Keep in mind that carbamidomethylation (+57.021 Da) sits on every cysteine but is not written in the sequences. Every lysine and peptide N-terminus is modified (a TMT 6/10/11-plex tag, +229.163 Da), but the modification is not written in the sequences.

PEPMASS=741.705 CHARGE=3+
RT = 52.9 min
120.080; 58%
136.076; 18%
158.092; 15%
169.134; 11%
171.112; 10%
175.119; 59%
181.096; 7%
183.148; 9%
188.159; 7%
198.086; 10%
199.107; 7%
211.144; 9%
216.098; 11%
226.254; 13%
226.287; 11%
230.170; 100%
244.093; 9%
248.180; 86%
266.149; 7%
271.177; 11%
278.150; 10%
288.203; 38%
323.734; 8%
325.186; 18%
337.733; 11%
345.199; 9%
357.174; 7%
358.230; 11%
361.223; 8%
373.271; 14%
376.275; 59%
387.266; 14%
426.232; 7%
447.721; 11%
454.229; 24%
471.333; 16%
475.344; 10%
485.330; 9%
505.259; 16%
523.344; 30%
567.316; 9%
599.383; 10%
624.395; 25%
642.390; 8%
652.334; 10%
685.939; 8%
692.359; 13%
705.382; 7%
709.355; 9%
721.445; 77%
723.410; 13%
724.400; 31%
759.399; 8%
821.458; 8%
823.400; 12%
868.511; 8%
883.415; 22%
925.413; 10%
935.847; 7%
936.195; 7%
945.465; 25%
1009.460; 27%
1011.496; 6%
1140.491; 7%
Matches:
1) QM[Oxidation]FGNADMNTFPTFK (0.99)
Mods: oxidation on M2
Chemical formula: C94[13C]8H153N21[15N]2O28S2
Monoisotopic mass: 2222.0906 Da
Bond coverage: 12 of 14
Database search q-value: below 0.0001
From protein: ATP synthase peripheral stalk subunit F6, mitochondrial (ATP5PF, P18859)
Position in protein: 80-94
Taxon: Homo sapiens
Order taken from the database: A6-D7, N9-T10
Annotated peaks: 376.28 (y1+), 523.34 (y2+), 624.40 (y3+), 721.45 (y4+), 361.22 (y4++), 868.51 (y5+), 358.23 (b1+), 505.26 (b2+), 652.33 (b3+), 709.36 (b4+), 823.40 (b5+), 1009.46 (b7+), 1140.49 (b8+), 759.40 (b5-CH4SO+), 945.47 (b7-CH4SO+), 120.08 (imm. F), 230.17 (tag ion)

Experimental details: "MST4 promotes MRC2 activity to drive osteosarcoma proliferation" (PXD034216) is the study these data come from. Sampled organism(s): Homo sapiens. Experimental condition: strain: SaOS-2; material: osteosarcoma cells; tmt mix: MST4 overexpression and empty vector control, three replicates each. Digestion protease: trypsin. The mass spectrometer used was Orbitrap Fusion, with HCD as the fragmentation method.